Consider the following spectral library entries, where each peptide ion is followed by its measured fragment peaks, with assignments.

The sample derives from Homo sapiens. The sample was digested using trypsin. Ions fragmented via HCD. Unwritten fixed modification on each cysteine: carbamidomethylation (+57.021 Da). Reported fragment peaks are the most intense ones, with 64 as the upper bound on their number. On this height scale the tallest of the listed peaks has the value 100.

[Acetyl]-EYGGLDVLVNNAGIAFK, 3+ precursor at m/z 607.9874
[120.0807, 11%] (imm F)
[129.1017, 8%] (y1-H2O)
[130.0499, 8%]
[130.0858, 4%] (y1-NH3)
[133.0857, 39%]
[134.9932, 44%]
[136.0757, 19%] (imm Y)
[144.0029, 4%]
[145.0607, 9%]
[147.1125, 18%] (y1)
[149.0451, 100%]
[166.9651, 20%]
[167.0195, 4%]
[177.0325, 44%]
[177.1126, 9%]
[179.0485, 6%]
[180.5101, 4%]
[185.1650, 18%] (int VL-CO)
[213.1593, 6%] (int VL)
[214.1177, 5%] (int VN)
[230.9091, 5%]
[231.0438, 28%]
[232.0515, 5%]
[237.7653, 4%]
[239.0947, 5%]
[244.1650, 5%]
[254.0067, 5%]
[288.0663, 5%]
[294.1799, 8%] (y2)
[298.9846, 5%]
[300.9825, 33%]
[306.0747, 9%]
[307.0819, 7%]
[314.9610, 5%]
[335.1336, 5%]
[339.0551, 20%]
[365.2171, 21%] (y3)
[374.6873, 8%]
[388.6827, 17%]
[448.5685, 8%]
[478.0254, 5%]
[479.0241, 39%]
[533.0206, 7%]
[535.3249, 20%] (y5)
[548.2508, 6%]
[591.3589, 5%]
[606.3600, 19%] (y6)
[659.2739, 38%] (b6-H2O)
[676.3516, 7%]
[677.2811, 54%] (b6)
[720.3951, 20%] (y7)
[748.3644, 9%]
[753.3580, 6%]
[758.3491, 24%] (b7-H2O)
[776.3524, 64%] (b7)
[834.4457, 51%] (y8)
[871.4301, 6%] (b8-H2O)
[889.4418, 27%] (b8)
[933.5108, 28%] (y9)
[1046.5854, 6%] (y10)
[1171.3304, 5%]
How sure: 0.90

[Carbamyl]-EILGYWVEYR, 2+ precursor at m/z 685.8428
[126.5697, 3%]
[133.3591, 3%]
[136.0758, 13%] (imm Y)
[137.5412, 3%]
[140.1947, 4%]
[140.8663, 3%]
[145.0611, 21%] (a1)
[149.6708, 3%]
[152.4460, 4%]
[159.0921, 12%] (imm W)
[168.8450, 3%]
[173.0561, 100%] (b1)
[175.1195, 16%] (y1)
[199.1810, 4%] (int IL-CO)
[201.1235, 4%] (int VE-CO)
[213.7400, 3%]
[215.1394, 5%]
[227.1762, 6%] (int IL)
[229.1189, 7%] (int VE)
[245.9189, 3%]
[258.1463, 7%] (a2)
[258.1610, 6%]
[284.1974, 3%] (int ILG)
[286.1405, 37%] (b2)
[296.2630, 4%]
[321.1569, 11%] (y2-NH3)
[329.3242, 3%]
[338.1834, 23%] (y2)
[350.2506, 3%]
[359.0300, 5%]
[367.3214, 3%]
[399.2260, 9%] (b3)
[407.1731, 13%] (int GYW)
[456.2466, 6%] (b4)
[466.9552, 4%]
[506.2409, 6%] (int GYWV)
[509.1650, 3%]
[525.5339, 4%]
[561.2292, 3%]
[566.2943, 13%] (y4)
[617.6063, 4%]
[657.5424, 4%]
[675.0959, 6%]
[714.5844, 4%]
[735.1200, 3%]
[752.3733, 32%] (y5)
[909.9816, 4%]
[915.4434, 17%] (y6)
[959.1779, 4%]
[968.0134, 4%]
[972.4594, 77%] (y7)
[1029.4824, 15%]
[1085.5436, 31%] (y8)
[1086.3582, 4%]
[1106.0719, 4%]
[1198.6354, 6%] (y9)
[1279.4519, 4%]
[1315.3116, 4%]
How sure: 0.99

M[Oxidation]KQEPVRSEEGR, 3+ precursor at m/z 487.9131
[129.1034, 14%]
[139.0878, 3%]
[141.1033, 1%]
[158.0937, 1%] (y1-NH3)
[165.1035, 1%]
[167.0829, 3%]
[175.1203, 2%] (y1)
[184.1096, 6%]
[193.0988, 1%]
[195.1145, 3%]
[212.1411, 13%] (b2-CH4SO)
[232.1423, 16%] (y2)
[258.1329, 2%]
[259.1131, 2%] (b2-NH3)
[276.1400, 8%] (b2)
[323.1722, 1%]
[340.2005, 3%] (b3-CH4SO)
[361.1861, 5%] (y3)
[367.1868, 2%] (y6 2+)
[404.1998, 3%] (b3)
[416.7211, 1%] (y7 2+)
[418.5484, 2%]
[426.8774, 2%]
[432.5527, 6%]
[437.2238, 2%]
[437.8852, 10%]
[438.9003, 5%] (y11 3+)
[442.2285, 5%]
[445.8936, 3%]
[451.5607, 5%]
[454.9013, 1%]
[455.2296, 7%]
[456.7346, 3%] (y8-NH3 2+)
[457.5720, 2%]
[460.2326, 3%]
[460.5699, 4%]
[460.9045, 19%]
[465.2476, 40%] (y8 2+)
[466.5798, 39%] (parent-CH4SO 3+)
[476.2336, 2%]
[481.9095, 3%] (parent-H2O 3+)
[482.2379, 7%] (parent-NH3 3+)
[490.2303, 1%] (y4)
[520.7645, 7%] (y9-H2O 2+)
[529.7693, 36%] (y9 2+)
[533.2447, 3%] (b4)
[575.7855, 2%]
[576.2822, 3%]
[577.2629, 6%] (y5)
[584.2847, 1%]
[584.7939, 11%] (y10-H2O 2+)
[585.2872, 27%] (y10-NH3 2+)
[593.7991, 100%] (y10 2+)
[598.7910, 2%]
[615.7971, 3%] (b10 2+)
[648.3257, 7%]
[654.3273, 2%]
[657.8472, 18%] (y11 2+)
[662.8393, 19%]
[698.3502, 3%] (int PVRSEE)
[716.3382, 3%] (y6-NH3)
[827.3980, 2%]
[912.4633, 2%] (y8-NH3)
[955.4545, 3%]
How sure: 0.99

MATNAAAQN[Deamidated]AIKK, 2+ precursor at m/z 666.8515
[129.1023, 63%] (y1-H2O)
[130.0686, 24%]
[130.0864, 13%] (y1-NH3)
[147.1129, 32%] (y1)
[158.0923, 15%] (int NA-CO)
[173.0925, 12%] (int AT)
[175.0900, 97%] (a2)
[175.1191, 34%]
[183.1493, 11%]
[186.0878, 10%] (int NA)
[198.0877, 10%] (int TN-H2O)
[203.0850, 73%] (b2)
[204.1343, 15%]
[216.0980, 43%] (int TN)
[242.1871, 11%] (int IK)
[250.1193, 11%]
[257.1247, 10%] (int NAA)
[257.1968, 16%] (y2-H2O)
[269.1256, 13%] (int ATN-H2O)
[270.1090, 9%]
[275.2078, 55%] (y2)
[278.1134, 14%]
[286.1229, 11%] (b3-H2O)
[287.1356, 31%] (int ATN)
[304.1331, 26%] (b3)
[313.1497, 15%]
[315.1304, 22%] (int AQN[Deamidated])
[341.1463, 9%]
[355.1439, 10%]
[358.1722, 21%] (int ATNA)
[361.1517, 11%]
[372.2251, 9%]
[378.1778, 9%]
[386.1669, 26%] (int AAQN[Deamidated])
[388.2915, 17%] (y3)
[396.1882, 9%]
[412.1836, 11%]
[429.2082, 13%]
[444.1931, 9%]
[446.2619, 11%]
[457.2041, 16%]
[459.3291, 35%] (y4)
[464.2523, 12%]
[465.2542, 18%]
[466.2567, 36%]
[471.2027, 9%] (b5-H2O)
[489.2116, 21%] (b5)
[515.2899, 12%] (y10 2+)
[528.2426, 10%]
[542.2392, 10%] (b6-H2O)
[565.8136, 11%] (y11 2+)
[574.3560, 23%] (y5)
[648.3478, 12%]
[649.3327, 25%]
[702.4149, 28%] (y6)
[773.4517, 77%] (y7)
[828.4930, 9%]
[844.4886, 100%] (y8)
[915.5250, 51%] (y9)
[1012.5468, 14%] (y10-NH3)
[1029.5691, 35%] (y10)
[1113.5907, 10%] (y11-NH3)
[1120.5076, 19%]
[1130.6166, 30%] (y11)
How sure: 0.98

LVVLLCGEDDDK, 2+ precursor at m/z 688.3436
[120.0808, 16%]
[129.1022, 77%] (y1-H2O)
[130.0862, 21%] (y1-NH3)
[147.1128, 36%] (y1)
[175.1191, 25%]
[185.1648, 100%] (a2)
[213.1597, 92%] (b2)
[218.1498, 25%]
[226.1193, 14%]
[244.1293, 19%] (y2-H2O)
[262.1404, 16%] (y2)
[312.2280, 39%] (b3)
[331.2348, 13%]
[492.1928, 20%] (y4)
[577.1595, 15%]
[678.2570, 45%] (y6)
[829.3974, 13%]
[838.2885, 62%] (y7)
[951.3711, 57%] (y8)
[1017.5526, 12%]
[1064.4561, 28%] (y9)
[1163.5211, 31%] (y10)
[1245.6583, 12%]
How sure: 0.99